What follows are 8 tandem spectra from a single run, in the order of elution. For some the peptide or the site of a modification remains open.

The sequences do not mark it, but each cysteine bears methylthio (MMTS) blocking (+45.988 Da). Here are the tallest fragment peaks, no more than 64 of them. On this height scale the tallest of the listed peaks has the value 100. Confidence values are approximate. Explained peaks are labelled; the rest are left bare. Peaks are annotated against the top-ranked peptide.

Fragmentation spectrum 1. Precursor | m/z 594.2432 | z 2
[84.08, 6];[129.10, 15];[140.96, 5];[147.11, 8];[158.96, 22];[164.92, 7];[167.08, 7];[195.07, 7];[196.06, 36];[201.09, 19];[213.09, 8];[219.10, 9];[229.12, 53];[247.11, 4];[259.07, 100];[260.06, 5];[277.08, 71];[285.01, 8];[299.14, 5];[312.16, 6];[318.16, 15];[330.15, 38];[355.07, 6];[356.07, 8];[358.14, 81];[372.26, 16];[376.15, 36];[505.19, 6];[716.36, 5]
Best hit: no confident match
Measured neutral mass: 1186.472 Da

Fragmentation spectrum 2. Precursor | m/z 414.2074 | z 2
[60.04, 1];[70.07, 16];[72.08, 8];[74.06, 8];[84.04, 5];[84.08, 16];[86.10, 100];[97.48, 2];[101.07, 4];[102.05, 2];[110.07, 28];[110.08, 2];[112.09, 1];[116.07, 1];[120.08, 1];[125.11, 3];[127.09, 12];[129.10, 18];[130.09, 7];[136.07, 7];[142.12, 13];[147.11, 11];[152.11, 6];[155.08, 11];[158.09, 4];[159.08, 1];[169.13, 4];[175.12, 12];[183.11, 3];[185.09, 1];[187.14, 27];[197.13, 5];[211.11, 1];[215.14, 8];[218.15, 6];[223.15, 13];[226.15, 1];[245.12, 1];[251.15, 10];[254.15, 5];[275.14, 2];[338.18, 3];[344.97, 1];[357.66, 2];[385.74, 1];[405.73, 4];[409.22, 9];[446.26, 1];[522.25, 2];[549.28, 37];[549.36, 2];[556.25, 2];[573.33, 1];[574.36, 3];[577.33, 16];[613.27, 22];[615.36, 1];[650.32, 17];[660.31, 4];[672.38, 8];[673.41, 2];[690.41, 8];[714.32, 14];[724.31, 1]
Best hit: unknown
Measured neutral mass: 826.400 Da

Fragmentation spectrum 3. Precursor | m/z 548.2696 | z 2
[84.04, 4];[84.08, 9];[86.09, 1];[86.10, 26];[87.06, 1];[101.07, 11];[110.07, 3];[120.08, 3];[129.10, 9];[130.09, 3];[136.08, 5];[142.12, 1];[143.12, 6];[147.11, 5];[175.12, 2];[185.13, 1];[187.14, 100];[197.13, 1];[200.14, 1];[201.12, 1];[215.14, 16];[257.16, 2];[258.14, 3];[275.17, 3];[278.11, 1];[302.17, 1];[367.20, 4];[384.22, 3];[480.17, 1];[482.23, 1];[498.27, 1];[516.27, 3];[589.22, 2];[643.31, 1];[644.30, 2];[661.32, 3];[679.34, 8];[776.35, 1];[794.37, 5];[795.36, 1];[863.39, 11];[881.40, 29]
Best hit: no confident match
Measured neutral mass: 1094.525 Da

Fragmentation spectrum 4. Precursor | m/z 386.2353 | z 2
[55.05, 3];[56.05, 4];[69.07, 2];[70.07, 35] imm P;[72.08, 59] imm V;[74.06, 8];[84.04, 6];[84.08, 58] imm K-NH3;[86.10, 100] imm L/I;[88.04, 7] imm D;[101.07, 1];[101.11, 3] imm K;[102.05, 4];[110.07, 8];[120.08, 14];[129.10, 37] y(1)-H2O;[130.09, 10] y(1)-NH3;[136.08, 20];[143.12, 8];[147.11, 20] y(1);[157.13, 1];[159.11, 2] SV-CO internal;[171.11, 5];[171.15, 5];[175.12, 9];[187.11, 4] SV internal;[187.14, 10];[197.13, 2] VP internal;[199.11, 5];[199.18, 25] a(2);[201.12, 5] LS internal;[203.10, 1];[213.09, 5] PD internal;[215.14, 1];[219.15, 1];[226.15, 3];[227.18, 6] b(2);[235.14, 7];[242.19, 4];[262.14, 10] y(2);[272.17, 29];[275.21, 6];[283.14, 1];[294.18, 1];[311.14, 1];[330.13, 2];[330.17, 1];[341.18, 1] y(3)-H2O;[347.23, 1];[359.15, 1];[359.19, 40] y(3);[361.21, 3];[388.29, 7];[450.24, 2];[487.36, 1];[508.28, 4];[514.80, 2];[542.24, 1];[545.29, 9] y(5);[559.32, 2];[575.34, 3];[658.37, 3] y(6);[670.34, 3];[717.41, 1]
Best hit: LLSVPDK (moderate, 70%); else LLSVDPK (very low, 5%)
More than one peptide fits the precursor and some of the fragments.
Measured neutral mass: 770.456 Da

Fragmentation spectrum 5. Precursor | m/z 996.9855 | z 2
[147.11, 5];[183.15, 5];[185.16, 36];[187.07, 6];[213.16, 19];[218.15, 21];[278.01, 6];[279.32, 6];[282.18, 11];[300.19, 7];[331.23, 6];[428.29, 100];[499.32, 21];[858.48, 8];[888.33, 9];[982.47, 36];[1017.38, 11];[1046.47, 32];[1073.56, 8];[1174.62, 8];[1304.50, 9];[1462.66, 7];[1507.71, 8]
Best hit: no confident match
Measured neutral mass: 1991.956 Da

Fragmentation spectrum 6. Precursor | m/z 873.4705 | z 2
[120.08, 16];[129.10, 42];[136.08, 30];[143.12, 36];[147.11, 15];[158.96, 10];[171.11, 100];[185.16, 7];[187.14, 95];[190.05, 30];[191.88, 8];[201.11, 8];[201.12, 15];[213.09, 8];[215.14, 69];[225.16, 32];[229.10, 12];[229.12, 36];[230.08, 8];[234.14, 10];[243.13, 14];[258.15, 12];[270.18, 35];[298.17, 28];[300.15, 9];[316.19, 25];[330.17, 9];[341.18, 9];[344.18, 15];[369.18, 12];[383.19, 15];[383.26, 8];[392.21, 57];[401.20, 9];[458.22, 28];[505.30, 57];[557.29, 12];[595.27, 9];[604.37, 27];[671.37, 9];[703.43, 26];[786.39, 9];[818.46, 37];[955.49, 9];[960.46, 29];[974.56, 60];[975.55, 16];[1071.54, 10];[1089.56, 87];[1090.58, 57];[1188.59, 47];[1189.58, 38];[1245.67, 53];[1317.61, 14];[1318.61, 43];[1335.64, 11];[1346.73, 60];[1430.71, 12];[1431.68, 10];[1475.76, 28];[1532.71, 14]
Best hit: unassigned
Measured neutral mass: 1744.926 Da
Seems to contain ions of: VAVETGVDGVDVVIGTSK (2+), giving 147.11 [y(1)] | 171.11 [b(2)] | 234.14 [y(2)] | 270.18 [b(3)] | 392.21 [y(4)] | 505.30 [y(5)] | 557.29 [b(6)] | 604.37 [y(6)] | 703.43 [y(7)] | 818.46 [y(8)] | 1245.67 [y(13)] | 1475.76 [y(15)]

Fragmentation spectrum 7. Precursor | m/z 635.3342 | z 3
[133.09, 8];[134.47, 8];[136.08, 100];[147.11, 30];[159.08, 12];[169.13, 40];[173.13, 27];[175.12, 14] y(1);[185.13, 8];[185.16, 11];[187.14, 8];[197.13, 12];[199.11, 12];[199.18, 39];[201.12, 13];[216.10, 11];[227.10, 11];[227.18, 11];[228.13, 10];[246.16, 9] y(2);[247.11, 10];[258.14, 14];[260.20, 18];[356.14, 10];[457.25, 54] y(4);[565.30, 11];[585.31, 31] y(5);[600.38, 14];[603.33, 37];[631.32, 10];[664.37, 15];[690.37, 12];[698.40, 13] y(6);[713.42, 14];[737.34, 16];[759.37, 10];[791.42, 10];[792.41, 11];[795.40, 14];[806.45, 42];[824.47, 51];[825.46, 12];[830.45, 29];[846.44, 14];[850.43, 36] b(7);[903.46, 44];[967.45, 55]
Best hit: IHEVEEILNELQPNAR (high, 90%)
Chemical formula: C82H134N24O28
Precursor mass error: +0.4 ppm
Backbone bonds with an ion: 6 of 15
From protein: Structural maintenance of chromosomes protein 1 (SMC1, P32908)
Measured neutral mass: 1902.981 Da

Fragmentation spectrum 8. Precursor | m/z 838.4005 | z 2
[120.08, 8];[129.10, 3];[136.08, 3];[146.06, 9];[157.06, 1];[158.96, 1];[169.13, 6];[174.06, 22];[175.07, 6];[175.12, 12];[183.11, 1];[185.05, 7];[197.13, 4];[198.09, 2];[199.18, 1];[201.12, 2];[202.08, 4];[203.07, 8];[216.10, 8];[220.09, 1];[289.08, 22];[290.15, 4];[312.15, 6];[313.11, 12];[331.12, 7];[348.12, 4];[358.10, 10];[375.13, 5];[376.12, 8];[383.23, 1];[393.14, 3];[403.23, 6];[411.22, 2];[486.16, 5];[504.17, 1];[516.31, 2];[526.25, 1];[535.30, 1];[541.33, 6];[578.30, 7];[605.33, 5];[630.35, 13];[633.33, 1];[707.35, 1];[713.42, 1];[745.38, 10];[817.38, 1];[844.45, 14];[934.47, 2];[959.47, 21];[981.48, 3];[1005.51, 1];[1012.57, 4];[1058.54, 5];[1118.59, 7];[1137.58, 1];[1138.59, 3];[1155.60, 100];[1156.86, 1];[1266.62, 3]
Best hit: not identified
Measured neutral mass: 1674.786 Da

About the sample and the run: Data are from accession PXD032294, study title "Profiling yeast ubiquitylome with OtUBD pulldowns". Sample: Saccharomyces cerevisiae. Conditions of this sample: material: whole cell lysate, affinity pulldown eluate; medium: YPD; time: mid-exponential phase. Protein cleavage by trypsin. Data acquired on Q Exactive.